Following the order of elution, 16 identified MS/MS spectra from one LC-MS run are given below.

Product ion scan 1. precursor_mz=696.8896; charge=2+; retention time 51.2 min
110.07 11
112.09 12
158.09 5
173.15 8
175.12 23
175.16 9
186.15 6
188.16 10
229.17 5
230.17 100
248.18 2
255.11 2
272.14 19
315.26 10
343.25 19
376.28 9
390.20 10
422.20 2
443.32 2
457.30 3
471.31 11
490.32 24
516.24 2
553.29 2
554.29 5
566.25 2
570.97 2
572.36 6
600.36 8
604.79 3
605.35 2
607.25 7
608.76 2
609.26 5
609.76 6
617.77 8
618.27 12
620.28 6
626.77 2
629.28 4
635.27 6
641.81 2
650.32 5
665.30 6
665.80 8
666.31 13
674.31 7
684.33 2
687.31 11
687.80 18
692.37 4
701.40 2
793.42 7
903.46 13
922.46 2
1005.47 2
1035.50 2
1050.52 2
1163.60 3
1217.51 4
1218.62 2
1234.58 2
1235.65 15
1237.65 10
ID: [TMT6plex]-LQETSDNK[TMT6plex]
How sure: near certain
Fragment assignments: 230.17 cleaved tag, 490.32 y(2), 343.25 b(1), 903.46 b(6), 471.31 b(2), 315.26 a(1), 376.28 y(1), 600.36 b(3), 793.42 y(5), 572.36 a(3), 692.37 y(4), 1050.52 y(7), 922.46 y(6), 605.35 y(3), 443.32 a(2), 701.40 b(4)

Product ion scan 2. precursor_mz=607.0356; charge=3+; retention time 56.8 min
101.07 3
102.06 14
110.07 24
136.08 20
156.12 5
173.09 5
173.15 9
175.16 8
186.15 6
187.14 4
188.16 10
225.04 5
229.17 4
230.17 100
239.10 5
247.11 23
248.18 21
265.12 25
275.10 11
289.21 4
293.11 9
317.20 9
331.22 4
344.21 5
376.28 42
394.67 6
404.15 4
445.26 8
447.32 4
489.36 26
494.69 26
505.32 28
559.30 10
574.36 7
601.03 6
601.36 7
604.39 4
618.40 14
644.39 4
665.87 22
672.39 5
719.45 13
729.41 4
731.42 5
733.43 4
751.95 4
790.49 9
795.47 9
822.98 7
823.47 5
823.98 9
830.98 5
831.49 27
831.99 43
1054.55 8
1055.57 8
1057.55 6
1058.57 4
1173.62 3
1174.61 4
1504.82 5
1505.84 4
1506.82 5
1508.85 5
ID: [TMT6plex]-SQNLGK[TMT6plex]EDLK[TMT6plex]
How sure: near certain
Fragment assignments: 230.17 cleaved tag, 376.28 y(1), 489.36 y(2), 665.87 b(8)^2, 102.06 imm E, 559.30 b(3), 317.20 b(1), 445.26 b(2), 601.36 parent-NH3^3, 574.36 y(6)^2, 601.03 parent-H2O^3, 672.39 b(4), 289.21 a(1), 644.39 a(4), 604.39 y(3), 751.95 y(9)^2, 733.43 y(4), 729.41 b(5), 101.07 imm Q

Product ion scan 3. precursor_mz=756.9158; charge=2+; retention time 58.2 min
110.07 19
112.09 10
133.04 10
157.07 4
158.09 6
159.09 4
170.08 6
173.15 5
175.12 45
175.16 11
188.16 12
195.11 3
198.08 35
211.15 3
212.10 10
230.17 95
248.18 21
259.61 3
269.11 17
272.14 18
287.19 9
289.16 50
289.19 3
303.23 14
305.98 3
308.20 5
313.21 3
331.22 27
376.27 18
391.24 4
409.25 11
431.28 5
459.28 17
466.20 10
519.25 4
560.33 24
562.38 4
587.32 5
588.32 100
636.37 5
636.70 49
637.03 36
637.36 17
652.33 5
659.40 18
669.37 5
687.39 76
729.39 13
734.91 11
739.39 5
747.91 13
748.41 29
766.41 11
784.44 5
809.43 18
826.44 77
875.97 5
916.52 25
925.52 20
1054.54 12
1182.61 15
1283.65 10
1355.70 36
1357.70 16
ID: [TMT6plex]-TQEVPPLTENR
How sure: near certain
Fragment assignments: 588.32 b(3), 230.17 cleaved tag, 826.44 y(7), 687.39 b(4), 289.16 y(2), 175.12 y(1), 331.22 b(1), 560.33 a(3), 925.52 y(8), 272.14 y(2)-NH3, 659.40 a(4), 459.28 b(2), 1182.61 y(10), 303.23 a(1), 747.91 parent-H2O^2, 729.39 y(6), 409.25 int. PPLT, 112.09 imm R-NH3, 158.09 y(1)-NH3, 308.20 int. PPL, 431.28 a(2), 652.33 int. PPLTEN, 784.44 b(5), 519.25 y(4), 195.11 int. PP

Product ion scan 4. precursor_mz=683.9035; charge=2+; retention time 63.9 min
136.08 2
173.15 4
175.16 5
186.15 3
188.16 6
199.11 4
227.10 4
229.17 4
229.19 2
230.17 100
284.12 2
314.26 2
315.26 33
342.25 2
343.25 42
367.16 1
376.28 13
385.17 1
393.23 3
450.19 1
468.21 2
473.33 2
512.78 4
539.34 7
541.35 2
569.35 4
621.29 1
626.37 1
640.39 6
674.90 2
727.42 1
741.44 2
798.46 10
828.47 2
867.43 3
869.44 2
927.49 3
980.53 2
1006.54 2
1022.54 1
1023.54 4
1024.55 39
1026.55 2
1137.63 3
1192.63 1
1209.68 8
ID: [TMT6plex]-LPEGTTYK[TMT6plex]
How sure: near certain
Fragment assignments: 230.17 cleaved tag, 343.25 b(1), 1024.55 y(7), 315.26 a(1), 376.28 y(1), 798.46 y(5), 539.34 y(2), 640.39 y(3), 199.11 int. PE-CO, 227.10 int. PE, 512.78 y(7)^2, 569.35 b(3), 927.49 y(6), 284.12 int. PEG, 741.44 y(4), 828.47 b(6), 1006.54 y(7)-H2O, 674.90 parent-H2O^2, 136.08 imm Y, 541.35 a(3), 626.37 b(4), 727.42 b(5), 385.17 int. PEGT

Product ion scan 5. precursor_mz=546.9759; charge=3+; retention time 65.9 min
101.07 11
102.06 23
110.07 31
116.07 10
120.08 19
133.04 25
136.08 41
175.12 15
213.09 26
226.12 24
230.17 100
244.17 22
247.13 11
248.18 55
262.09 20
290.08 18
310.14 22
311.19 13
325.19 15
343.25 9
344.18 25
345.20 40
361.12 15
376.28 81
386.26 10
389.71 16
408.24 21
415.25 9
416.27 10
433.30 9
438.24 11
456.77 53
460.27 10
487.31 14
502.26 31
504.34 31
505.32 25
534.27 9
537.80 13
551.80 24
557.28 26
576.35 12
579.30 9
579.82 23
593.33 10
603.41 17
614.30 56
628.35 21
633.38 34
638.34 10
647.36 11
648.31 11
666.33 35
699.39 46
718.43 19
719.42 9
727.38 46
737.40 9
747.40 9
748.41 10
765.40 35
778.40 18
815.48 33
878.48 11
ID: [TMT6plex]-YEGSVLQGAEK[TMT6plex]
How sure: near certain
Fragment assignments: 230.17 cleaved tag, 376.28 y(1), 136.08 imm Y, 765.40 b(5), 666.33 b(4), 633.38 y(4), 505.32 y(2), 102.06 imm E, 487.31 y(2)-H2O, 576.35 y(3), 101.07 imm Q, 878.48 b(6), 648.31 b(4)-H2O, 638.34 a(4), 579.30 b(3)

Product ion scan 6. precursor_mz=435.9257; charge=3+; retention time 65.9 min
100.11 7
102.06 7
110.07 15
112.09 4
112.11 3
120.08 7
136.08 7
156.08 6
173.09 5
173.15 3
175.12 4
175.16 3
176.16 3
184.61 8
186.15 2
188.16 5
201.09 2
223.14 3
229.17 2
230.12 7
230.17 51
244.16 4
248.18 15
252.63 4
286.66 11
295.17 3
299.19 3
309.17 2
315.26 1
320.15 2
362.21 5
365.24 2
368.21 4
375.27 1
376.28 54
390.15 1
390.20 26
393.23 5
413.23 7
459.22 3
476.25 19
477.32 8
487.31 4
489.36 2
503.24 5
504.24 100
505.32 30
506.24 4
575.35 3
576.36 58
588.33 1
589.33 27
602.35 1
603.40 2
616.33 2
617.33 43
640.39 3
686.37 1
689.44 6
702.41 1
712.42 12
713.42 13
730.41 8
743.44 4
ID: [TMT6plex]-C[Carbamidomethyl]NLLAEK[TMT6plex]
How sure: near certain
Fragment assignments: 504.24 b(2), 576.36 y(3), 376.28 y(1), 230.17 cleaved tag, 617.33 b(3), 505.32 y(2), 589.33 a(3), 390.20 b(1), 476.25 a(2), 730.41 b(4), 102.06 imm E, 689.44 y(4), 173.09 int. AE-CO, 362.21 a(1), 244.16 y(2)-H2O^2, 487.31 y(2)-H2O, 201.09 int. AE

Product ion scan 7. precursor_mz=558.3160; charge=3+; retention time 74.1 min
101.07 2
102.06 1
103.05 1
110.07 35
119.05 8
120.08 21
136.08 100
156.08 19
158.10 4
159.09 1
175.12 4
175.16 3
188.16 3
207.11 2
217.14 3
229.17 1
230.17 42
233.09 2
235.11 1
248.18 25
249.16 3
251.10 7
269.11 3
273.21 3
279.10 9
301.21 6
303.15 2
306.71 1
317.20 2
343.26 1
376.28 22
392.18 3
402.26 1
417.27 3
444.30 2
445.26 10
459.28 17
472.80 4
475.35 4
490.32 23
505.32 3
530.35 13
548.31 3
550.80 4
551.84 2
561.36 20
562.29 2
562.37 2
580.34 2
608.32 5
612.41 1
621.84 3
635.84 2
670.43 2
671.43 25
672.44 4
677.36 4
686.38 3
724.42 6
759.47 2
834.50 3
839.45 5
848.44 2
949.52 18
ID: [TMT6plex]-ATGVLYDYANK[TMT6plex]
How sure: near certain
Fragment assignments: 136.08 imm Y, 230.17 cleaved tag, 671.43 b(5), 490.32 y(2), 376.28 y(1), 561.36 y(3), 949.52 b(7), 459.28 b(3), 279.10 int. YD, 251.10 int. YD-CO, 724.42 y(4), 301.21 b(1), 839.45 y(5), 834.50 b(6), 273.21 a(1), 392.18 int. LYD, 207.11 int. YA-CO, 402.26 b(2), 235.11 int. YA

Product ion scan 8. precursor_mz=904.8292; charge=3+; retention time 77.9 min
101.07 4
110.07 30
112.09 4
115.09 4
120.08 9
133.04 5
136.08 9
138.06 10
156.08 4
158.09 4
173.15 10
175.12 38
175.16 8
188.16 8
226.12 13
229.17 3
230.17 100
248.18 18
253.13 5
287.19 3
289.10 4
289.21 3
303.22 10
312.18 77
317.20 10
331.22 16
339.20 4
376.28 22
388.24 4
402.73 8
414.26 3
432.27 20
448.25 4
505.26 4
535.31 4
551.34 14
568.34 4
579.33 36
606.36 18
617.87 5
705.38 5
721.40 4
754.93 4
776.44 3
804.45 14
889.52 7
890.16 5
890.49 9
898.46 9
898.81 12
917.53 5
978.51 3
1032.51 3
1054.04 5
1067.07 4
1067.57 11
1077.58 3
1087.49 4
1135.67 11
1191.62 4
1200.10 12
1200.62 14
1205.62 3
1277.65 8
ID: [TMT6plex]-TTFPQLC[Carbamidomethyl]QLC[Carbamidomethyl]VGK[TMT6plex]DTEK[TMT6plex]
How sure: near certain
Fragment assignments: 230.17 cleaved tag, 579.33 b(3), 376.28 y(1), 432.27 b(2), 606.36 y(3), 331.22 b(1), 551.34 a(3), 804.45 b(5), 898.81 parent-H2O^3, 1135.67 y(6), 1067.57 y(14)^2, 303.22 a(1), 898.46 y(11)^2, 120.08 imm F, 917.53 b(6), 617.87 y(7)^2, 133.04 imm C(cam), 1054.04 b(14)^2, 568.34 y(6)^2, 1191.62 y(16)^2, 721.40 y(4), 339.20 int. PQL, 101.07 imm Q, 1205.62 b(8), 1077.58 b(7), 414.26 b(2)-H2O

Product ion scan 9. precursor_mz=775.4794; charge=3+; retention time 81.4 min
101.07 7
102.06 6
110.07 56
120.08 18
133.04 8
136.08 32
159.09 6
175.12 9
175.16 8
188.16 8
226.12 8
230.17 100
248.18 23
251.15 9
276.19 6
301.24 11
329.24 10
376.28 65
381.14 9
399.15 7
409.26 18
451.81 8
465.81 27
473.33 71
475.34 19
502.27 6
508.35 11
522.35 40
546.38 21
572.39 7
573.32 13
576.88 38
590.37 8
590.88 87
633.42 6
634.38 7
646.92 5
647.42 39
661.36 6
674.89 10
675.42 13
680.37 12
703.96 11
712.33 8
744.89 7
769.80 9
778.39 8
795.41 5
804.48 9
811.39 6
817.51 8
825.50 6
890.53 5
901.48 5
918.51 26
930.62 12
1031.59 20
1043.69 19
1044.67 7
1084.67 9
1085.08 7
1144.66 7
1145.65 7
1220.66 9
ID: [TMT6plex]-TK[TMT6plex]ELLHLLNEEAVK[TMT6plex]
How sure: near certain
Fragment assignments: 230.17 cleaved tag, 590.88 b(6)^2, 376.28 y(1), 110.07 imm H, 522.35 b(5)^2, 647.42 b(7)^2, 465.81 b(4)^2, 918.51 y(6), 546.38 y(3), 1031.59 y(7), 1043.69 b(5), 475.34 y(2), 409.26 b(3)^2, 675.42 y(4), 703.96 b(8)^2, 804.48 y(5), 251.15 int. LH, 769.80 parent-NH3^3, 817.51 b(3), 825.50 b(10)^2, 102.06 imm E, 901.48 y(6)-NH3

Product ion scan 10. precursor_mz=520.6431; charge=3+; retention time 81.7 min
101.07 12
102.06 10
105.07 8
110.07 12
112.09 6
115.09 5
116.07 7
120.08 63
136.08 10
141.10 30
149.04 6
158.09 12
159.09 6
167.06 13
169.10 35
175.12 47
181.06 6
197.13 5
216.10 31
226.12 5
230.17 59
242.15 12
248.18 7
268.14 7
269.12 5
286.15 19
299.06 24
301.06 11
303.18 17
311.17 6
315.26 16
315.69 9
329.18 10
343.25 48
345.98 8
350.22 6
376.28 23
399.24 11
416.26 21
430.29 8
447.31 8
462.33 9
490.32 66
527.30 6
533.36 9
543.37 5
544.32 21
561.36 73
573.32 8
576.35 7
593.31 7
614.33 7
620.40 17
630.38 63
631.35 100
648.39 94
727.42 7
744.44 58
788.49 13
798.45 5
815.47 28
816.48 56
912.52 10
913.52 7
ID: [TMT6plex]-LFASPAISQLQR
How sure: near certain
Fragment assignments: 631.35 y(5), 648.39 b(4), 561.36 b(3), 490.32 b(2), 120.08 imm F, 630.38 b(4)-H2O, 230.17 cleaved tag, 744.44 y(6), 816.48 b(6), 343.25 b(1), 175.12 y(1), 169.10 int. PA, 216.10 int. SQ, 141.10 int. PA-CO, 815.47 y(7), 544.32 y(4), 416.26 y(3), 286.15 y(2)-NH3, 303.18 y(2), 620.40 a(4), 315.26 a(1), 788.49 a(6), 242.15 int. QL, 101.07 imm Q, 158.09 y(1)-NH3, 399.24 y(3)-NH3, 329.18 int. ISQ, 912.52 y(8), 462.33 a(2), 533.36 a(3), 614.33 y(5)-NH3, 527.30 y(4)-NH3, 112.09 imm R-NH3, 311.17 int. ISQ-H2O, 798.45 y(7)-NH3

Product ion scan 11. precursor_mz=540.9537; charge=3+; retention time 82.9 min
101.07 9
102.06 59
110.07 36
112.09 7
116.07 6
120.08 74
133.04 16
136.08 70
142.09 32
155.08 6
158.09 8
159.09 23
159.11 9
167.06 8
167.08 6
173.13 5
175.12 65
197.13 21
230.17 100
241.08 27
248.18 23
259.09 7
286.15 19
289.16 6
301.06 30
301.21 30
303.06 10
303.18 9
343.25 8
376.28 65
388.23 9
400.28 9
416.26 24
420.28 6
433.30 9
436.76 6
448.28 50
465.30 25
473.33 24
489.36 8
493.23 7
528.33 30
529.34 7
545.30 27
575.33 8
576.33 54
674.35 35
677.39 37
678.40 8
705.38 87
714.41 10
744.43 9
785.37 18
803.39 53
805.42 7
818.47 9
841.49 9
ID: [TMT6plex]-AFQEIEEEIQR
How sure: near certain
Fragment assignments: 230.17 cleaved tag, 705.38 b(4), 120.08 imm F, 175.12 y(1), 102.06 imm E, 576.33 b(3), 803.39 y(6), 448.28 b(2), 677.39 a(4), 674.35 y(5), 301.21 b(1), 545.30 y(4), 241.08 int. EE-H2O, 416.26 y(3), 286.15 y(2)-NH3, 785.37 y(6)-H2O, 303.18 y(2), 101.07 imm Q, 818.47 b(5), 158.09 y(1)-NH3, 112.09 imm R-NH3, 259.09 int. EE, 420.28 a(2)

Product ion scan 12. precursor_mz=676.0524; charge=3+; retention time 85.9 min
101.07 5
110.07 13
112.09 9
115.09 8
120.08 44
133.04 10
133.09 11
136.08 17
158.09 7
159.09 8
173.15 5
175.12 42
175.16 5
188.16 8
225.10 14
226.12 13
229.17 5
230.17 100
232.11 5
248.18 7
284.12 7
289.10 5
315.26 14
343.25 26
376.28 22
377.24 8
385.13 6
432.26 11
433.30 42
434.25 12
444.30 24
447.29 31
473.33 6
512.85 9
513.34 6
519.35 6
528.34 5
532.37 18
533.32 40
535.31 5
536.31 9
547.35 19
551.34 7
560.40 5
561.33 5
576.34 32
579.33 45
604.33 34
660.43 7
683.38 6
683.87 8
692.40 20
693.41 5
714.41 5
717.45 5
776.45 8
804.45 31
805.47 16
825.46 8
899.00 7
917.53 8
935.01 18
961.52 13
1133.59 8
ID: [TMT6plex]-FGLLGEDGDK[TMT6plex]TFLR
How sure: near certain
Fragment assignments: 230.17 cleaved tag, 120.08 imm F, 175.12 y(1), 533.32 y(7)^2, 447.29 y(5)^2, 547.35 b(3), 961.52 b(7), 434.25 b(2), 112.09 imm R-NH3, 377.24 b(1), 825.46 y(13)^2, 683.87 y(10)^2, 1133.59 b(9), 660.43 b(4), 158.09 y(1)-NH3, 519.35 a(3), 717.45 b(5)

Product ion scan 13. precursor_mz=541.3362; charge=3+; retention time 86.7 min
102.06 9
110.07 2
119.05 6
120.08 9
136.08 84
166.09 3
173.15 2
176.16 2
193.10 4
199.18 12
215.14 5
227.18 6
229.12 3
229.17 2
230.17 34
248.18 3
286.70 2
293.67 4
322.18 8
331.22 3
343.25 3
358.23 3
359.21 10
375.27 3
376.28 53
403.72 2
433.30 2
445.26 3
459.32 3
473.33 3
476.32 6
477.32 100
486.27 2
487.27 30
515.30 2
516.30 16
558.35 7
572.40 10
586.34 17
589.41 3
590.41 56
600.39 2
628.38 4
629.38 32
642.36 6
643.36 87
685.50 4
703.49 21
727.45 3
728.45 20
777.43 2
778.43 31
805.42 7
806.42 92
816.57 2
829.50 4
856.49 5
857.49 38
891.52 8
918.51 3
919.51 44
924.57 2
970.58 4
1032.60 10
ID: [TMT6plex]-EQVGYLLLTK[TMT6plex]
How sure: near certain
Fragment assignments: 477.32 y(2), 806.42 b(5), 643.36 b(4), 136.08 imm Y, 590.41 y(3), 376.28 y(1), 919.51 b(6), 230.17 cleaved tag, 778.43 a(5), 487.27 b(2), 703.49 y(4), 586.34 b(3), 199.18 int. LL-CO, 359.21 b(1), 572.40 y(3)-H2O, 1032.60 b(7), 102.06 imm E, 891.52 a(6), 558.35 a(3), 227.18 int. LL, 215.14 int. LT, 331.22 a(1), 459.32 y(2)-H2O, 816.57 y(5), 286.70 y(3)-H2O^2

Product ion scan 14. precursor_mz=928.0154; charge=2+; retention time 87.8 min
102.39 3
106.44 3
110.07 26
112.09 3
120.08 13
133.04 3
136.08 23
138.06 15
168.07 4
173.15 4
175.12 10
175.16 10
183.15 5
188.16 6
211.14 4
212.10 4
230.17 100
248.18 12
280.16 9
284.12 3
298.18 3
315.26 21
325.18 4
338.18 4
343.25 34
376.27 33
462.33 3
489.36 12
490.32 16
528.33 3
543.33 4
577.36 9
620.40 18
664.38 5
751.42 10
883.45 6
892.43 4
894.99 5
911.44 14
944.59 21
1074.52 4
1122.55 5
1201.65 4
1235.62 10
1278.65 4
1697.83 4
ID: [TMT6plex]-LFSSSC[Carbamidomethyl]PGGIMLK[TMT6plex]
How sure: near certain
Fragment assignments: 230.17 cleaved tag, 343.25 b(1), 376.27 y(1), 315.26 a(1), 944.59 y(7), 620.40 y(3), 490.32 b(2), 911.44 b(6), 120.08 imm F, 489.36 y(2), 1235.62 b(10), 751.42 b(5), 577.36 b(3), 1122.55 b(9), 664.38 b(4), 1278.65 y(10), 212.10 int. PGG, 325.18 int. PGGI, 462.33 a(2), 133.04 imm C(cam)

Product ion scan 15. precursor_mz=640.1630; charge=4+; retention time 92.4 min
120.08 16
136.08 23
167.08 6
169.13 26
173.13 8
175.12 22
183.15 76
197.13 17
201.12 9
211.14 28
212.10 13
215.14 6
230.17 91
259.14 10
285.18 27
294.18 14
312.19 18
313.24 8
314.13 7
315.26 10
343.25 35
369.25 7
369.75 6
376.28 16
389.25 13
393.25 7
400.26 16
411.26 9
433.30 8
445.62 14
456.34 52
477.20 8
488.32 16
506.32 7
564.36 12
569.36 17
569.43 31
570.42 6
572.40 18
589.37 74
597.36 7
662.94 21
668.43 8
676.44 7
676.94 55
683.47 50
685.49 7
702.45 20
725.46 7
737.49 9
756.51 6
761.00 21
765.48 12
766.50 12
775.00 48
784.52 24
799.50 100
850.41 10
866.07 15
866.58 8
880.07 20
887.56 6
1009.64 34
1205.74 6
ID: [TMT6plex]-LIINTPNK[TMT6plex]PVPLPITVITR
How sure: near certain
Fragment assignments: 799.50 y(7), 230.17 cleaved tag, 183.15 int. PL-CO, 589.37 y(5), 676.94 b(8)^2, 456.34 b(2), 683.47 b(4), 775.00 b(10)^2, 343.25 b(1), 1009.64 y(9), 211.14 int. PL, 169.13 int. PV-CO, 784.52 b(5), 175.12 y(1), 702.45 y(6), 880.07 b(12)^2, 312.19 int. PIT, 197.13 int. PV, 400.26 y(7)^2, 488.32 y(4), 294.18 int. PVP, 389.25 y(3), 212.10 int. PN, 766.50 b(5)-H2O, 259.14 y(2)-NH3, 315.26 a(1), 411.26 int. PITV, 201.12 int. TV, 173.13 int. TV-CO, 668.43 int. NK[TMT6plex]PV, 725.46 b(9)^2, 887.56 y(14)^2, 215.14 int. IT

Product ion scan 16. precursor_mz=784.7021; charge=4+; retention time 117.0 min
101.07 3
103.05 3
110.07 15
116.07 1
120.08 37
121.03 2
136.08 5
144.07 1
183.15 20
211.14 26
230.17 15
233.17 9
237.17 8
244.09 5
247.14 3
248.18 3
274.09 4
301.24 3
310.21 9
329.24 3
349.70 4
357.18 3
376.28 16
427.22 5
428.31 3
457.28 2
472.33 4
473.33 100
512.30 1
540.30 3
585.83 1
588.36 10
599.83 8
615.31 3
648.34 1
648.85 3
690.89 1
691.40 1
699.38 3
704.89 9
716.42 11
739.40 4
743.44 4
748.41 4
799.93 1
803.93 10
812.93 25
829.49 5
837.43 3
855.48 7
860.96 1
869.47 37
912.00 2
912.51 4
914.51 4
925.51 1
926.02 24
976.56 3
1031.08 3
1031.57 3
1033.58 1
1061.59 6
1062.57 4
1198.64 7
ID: [TMT6plex]-VVSLDGNFHPLSELIPLVFIQDPK[TMT6plex]
How sure: near certain
Fragment assignments: 473.33 y(2), 120.08 imm F, 869.47 b(14)^2, 211.14 int. PL, 812.93 b(13)^2, 926.02 b(15)^2, 183.15 int. PL-CO, 376.28 y(1), 110.07 imm H, 230.17 cleaved tag, 716.42 y(4), 588.36 y(3), 803.93 b(13)-H2O^2, 310.21 int. PLV, 704.89 b(11)^2, 237.17 y(2)^2, 599.83 b(9)^2, 1198.64 b(9), 1061.59 b(8), 427.22 int. PLSE, 829.49 y(5), 244.09 int. QD, 748.41 b(12)^2, 739.40 b(12)-H2O^2, 914.51 b(7), 349.70 y(4)-H2O^2, 743.44 b(5), 699.38 y(4)-NH3, 540.30 int. PLSEL, 329.24 b(1), 428.31 b(2), 1031.08 b(17)^2, 247.14 int. VF, 101.07 imm Q, 976.56 y(6), 357.18 int. IQD, 301.24 a(1), 457.28 int. PLVF, 860.96 b(14)-NH3^2, 648.34 b(10)^2

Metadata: Sample from Felis catus. Recorded for this sample: material: serum. Digestion: trypsin. MS instrument: Q Exactive.